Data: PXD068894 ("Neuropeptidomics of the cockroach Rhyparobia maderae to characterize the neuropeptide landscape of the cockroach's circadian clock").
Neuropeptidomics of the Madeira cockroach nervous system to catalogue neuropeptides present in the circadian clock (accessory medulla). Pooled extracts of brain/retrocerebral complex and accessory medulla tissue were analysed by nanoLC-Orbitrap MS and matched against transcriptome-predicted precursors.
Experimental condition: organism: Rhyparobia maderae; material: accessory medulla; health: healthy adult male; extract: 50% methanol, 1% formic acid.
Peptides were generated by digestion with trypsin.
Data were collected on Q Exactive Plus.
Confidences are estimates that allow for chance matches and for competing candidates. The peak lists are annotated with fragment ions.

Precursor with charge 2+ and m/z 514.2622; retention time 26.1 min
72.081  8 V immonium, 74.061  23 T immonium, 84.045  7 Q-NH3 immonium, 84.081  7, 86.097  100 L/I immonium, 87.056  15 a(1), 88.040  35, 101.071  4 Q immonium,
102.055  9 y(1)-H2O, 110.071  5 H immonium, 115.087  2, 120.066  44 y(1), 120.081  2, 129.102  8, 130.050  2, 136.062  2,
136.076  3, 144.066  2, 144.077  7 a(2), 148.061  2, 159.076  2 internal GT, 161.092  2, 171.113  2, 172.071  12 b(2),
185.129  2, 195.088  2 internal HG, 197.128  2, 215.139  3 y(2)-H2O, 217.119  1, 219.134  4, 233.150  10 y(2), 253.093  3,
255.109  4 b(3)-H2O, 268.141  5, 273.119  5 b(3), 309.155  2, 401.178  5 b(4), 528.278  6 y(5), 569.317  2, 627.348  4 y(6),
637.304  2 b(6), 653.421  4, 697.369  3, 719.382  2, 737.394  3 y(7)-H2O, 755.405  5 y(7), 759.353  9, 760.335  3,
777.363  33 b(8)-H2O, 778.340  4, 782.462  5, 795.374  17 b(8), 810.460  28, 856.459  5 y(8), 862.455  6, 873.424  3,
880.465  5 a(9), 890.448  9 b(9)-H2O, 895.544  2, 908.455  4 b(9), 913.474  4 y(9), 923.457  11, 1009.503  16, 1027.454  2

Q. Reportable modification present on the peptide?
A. No, there is none to report.

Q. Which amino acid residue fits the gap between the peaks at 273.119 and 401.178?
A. A difference of 128.059 is observed; it matches glutamine (Q), residue mass 128.059.

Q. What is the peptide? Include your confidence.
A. NGTQVHGTIT 99%

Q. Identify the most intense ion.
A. m/z: 86.097 | Ion: L/I immonium | Description: the immonium ion of leucine or isoleucine

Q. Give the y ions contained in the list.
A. y1, y2, y5, y6, y7, y8 and y9.